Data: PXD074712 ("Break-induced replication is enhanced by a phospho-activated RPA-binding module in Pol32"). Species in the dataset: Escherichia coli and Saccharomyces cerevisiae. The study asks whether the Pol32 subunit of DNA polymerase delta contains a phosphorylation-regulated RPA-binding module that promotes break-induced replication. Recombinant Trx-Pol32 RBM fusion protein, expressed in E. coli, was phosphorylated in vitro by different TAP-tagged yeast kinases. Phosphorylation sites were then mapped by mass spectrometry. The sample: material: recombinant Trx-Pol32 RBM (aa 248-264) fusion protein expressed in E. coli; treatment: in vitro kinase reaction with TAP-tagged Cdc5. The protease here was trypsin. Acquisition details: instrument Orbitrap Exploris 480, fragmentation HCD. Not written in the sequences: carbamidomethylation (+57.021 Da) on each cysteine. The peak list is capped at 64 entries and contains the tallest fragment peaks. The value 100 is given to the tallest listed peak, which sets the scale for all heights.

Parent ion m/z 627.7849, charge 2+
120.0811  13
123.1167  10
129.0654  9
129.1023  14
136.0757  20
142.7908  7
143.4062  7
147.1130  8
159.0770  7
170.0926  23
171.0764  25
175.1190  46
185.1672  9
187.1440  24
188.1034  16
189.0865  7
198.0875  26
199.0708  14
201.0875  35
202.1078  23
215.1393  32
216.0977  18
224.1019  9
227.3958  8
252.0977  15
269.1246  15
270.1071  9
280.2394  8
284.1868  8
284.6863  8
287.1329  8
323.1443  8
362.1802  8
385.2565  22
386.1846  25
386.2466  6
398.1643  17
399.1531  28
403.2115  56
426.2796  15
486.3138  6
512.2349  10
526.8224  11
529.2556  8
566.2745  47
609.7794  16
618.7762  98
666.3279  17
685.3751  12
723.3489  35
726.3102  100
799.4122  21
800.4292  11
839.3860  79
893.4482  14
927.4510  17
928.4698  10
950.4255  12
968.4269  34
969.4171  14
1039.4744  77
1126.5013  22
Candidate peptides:
  QSAELCYPMR 99%
Modifications: only the fixed ones | Formula: C52H83N15O17S2 | Calculated monoisotopic mass: 1253.5533 Da | Backbone bonds with an ion: 8 of 9 | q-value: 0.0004 | Protein match: 23S rRNA (guanine(745)-N(1))-methyltransferase (rlmA, P36999) | Taxon: Escherichia coli | Specificity: one end was not made by the enzyme | Residues the ladder does not order: P8-M9
Explained peaks:
175.12  y1
403.21  y3
566.27  y4
726.31  y5
839.39  y6
968.43  y7
1039.47  y8
1126.50  y9
216.10  b2
287.13  b3
529.26  b5
386.18  y3-NH3
950.43  y7-H2O
198.09  b2-H2O
199.07  b2-NH3
269.12  b3-H2O
270.11  b3-NH3
398.16  b4-H2O
399.15  b4-NH3
512.23  b5-NH3
188.10  a2
618.78  precursor-H2O^2
159.08  int. SA
201.09  int. AE
136.08  imm(Y)